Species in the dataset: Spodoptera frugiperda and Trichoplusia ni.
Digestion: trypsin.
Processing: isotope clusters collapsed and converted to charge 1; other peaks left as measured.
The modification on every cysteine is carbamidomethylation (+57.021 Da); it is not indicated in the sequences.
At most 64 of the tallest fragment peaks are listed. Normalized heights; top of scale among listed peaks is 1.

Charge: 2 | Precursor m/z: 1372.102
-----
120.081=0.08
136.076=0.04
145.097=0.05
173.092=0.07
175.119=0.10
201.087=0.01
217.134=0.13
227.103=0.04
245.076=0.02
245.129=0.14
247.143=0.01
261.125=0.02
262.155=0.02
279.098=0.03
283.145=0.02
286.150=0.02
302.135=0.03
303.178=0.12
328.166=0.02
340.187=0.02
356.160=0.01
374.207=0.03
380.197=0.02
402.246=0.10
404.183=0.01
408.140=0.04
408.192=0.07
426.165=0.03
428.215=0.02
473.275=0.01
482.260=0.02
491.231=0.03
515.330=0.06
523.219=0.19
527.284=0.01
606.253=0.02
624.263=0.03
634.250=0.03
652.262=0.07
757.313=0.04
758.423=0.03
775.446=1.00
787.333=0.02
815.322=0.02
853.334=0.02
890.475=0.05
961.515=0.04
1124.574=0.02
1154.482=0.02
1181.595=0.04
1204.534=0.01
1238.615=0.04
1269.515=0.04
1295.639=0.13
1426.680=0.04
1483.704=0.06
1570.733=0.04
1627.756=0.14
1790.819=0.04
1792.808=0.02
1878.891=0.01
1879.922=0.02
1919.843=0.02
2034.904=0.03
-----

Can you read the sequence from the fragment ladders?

Precursor: m/z 1372.102; charge: 2+; neutral mass: 2742.189 Da.

Here is the y series, read from the C-terminus and starting from water plus a proton (19.018):
y1 175.119: +156.101 = R
y2 303.178: +128.059 = Q
y3 402.246: +99.068 = V
y4 515.330: +113.084 = L/I
y6 775.446: +260.116 = possibly L/I + M(+15.99), or P + Y
y7 890.475: +115.029 = D
y8 961.515: +71.040 = A
y9 1124.574: +163.059 = Y
y10 1181.595: +57.021 = G
y11 1238.615: +57.020 = G
y12 1295.639: +57.024 = G
y13 1426.680: +131.041 = M
y14 1483.704: +57.024 = G
y15 1570.733: +87.029 = S
y16 1627.756: +57.023 = G
y17 1790.819: +163.063 = Y
y19 2034.904: +244.085 = possibly D + E, or M(+15.99) + P
Subtract the last y ion from the whole peptide (MH+): 708.29 = a stretch of undetermined residues

b series, read from the N-terminus, beginning at a proton (1.007):
b2 173.092: +172.085 = possibly A + T
b3 302.135: +129.043 = E

Joining the ladders at b 302.135 and y 2034.904: 407.17 = a stretch of undetermined residues

So far the sequence reads <gap 172.085>E<gap 407.17><gap 244.085>YGSGMGGGYAD<gap 260.116>LVQR, with masses in place of the unread parts. Leu and Ile weigh the same, so both are written L.

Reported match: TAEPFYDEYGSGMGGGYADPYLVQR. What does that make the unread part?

172.085 Da is TA, whose residues add up to 172.085.
407.17 Da is PFY, whose residues add up to 407.185.
244.085 Da is DE, whose residues add up to 244.070.
260.116 Da is PY, whose residues add up to 260.116.
Peptide mass: 2742.191 Da (calculated).

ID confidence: 0.99
Fragment annotation: y1 = 175.119; y2 = 303.178; y3 = 402.246; y4 = 515.330; y6 = 775.446; y7 = 890.475; y8 = 961.515; y9 = 1124.574; y10 = 1181.595; y11 = 1238.615; y12 = 1295.639; y13 = 1426.680; y14 = 1483.704; y15 = 1570.733; y16 = 1627.756; y17 = 1790.819; y19 = 2034.904; b2 = 173.092; b3 = 302.135; y2-NH3 = 286.150; y6-NH3 = 758.423; a2 = 145.097; internal AE = 201.087; internal PF-CO = 217.134; internal EP = 227.103; internal DE = 245.076; internal PF = 245.129; internal PY = 261.125; internal YD = 279.098; internal PYL = 374.207; internal YDE = 408.140; internal PFY = 408.192; internal FYD = 426.165; internal PYLV = 473.275; internal PFYD = 523.219; internal PFYDE = 652.262; internal PFYDEY = 815.322; immonium F = 120.081; immonium Y = 136.076